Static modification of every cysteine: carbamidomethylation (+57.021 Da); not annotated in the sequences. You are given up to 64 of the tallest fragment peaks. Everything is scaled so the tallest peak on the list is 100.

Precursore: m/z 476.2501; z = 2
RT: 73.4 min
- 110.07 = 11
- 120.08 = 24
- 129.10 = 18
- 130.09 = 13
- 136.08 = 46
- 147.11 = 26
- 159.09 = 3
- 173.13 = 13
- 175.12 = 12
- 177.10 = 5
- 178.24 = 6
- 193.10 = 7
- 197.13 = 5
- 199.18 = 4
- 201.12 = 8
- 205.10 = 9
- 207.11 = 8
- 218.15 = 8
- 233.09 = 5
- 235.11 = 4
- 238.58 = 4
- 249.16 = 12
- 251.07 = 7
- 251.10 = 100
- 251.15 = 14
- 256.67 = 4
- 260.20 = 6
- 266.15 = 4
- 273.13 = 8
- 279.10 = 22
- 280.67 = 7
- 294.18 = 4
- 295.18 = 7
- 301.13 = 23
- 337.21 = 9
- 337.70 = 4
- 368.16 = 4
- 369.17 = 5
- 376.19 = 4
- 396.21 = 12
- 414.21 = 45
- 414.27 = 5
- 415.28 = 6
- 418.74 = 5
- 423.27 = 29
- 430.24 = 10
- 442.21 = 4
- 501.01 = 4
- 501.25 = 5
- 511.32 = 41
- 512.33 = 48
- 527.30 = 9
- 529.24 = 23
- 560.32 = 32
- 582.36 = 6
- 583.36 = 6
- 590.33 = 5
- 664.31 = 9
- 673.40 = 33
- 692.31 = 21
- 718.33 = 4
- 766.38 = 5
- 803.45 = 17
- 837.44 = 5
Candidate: DYLHYIK (confidence 99%)
PTMs: none
Chemical formula: C46H66N10O12
Calculated mass: 950.4862 Da
Bonds covered: 6 of 6
Source protein: Small ribosomal subunit protein uS17 (rps-11, Q20206)
Residues: 88-94
Species: Caenorhabditis elegans
Observed mass: 950.486 Da
Stretches of unproven order: none
Peak identities: 251.10 a2, 136.08 Imm-Y, 414.21 internal-YLH, 673.40 y5, 560.32 y4, 423.27 y3, 147.11 y1, 529.24 b4, 301.13 internal-HY, 279.10 b2, 692.31 b5, 129.10 y1-H2O, 251.15 internal-LH, 130.09 y1-NH3, 110.07 Imm-H, 527.30 internal-LHYI, 337.21 y5++, 664.31 a5, 273.13 internal-HY-CO, 280.67 y4++, 260.20 y2, 501.25 a4, 418.74 y6++
Probable co-eluting peptide: FGYAPPVKA/2 at m/z 475.26, with 205.10 b2, 218.15 y2, 368.16 b3, 414.27 y4, 511.32 y5, 582.36 y6

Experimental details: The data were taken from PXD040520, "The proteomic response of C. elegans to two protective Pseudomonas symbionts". Sample source (organism): Caenorhabditis elegans. The protease here was trypsin. Setup: Orbitrap Fusion Lumos, HCD.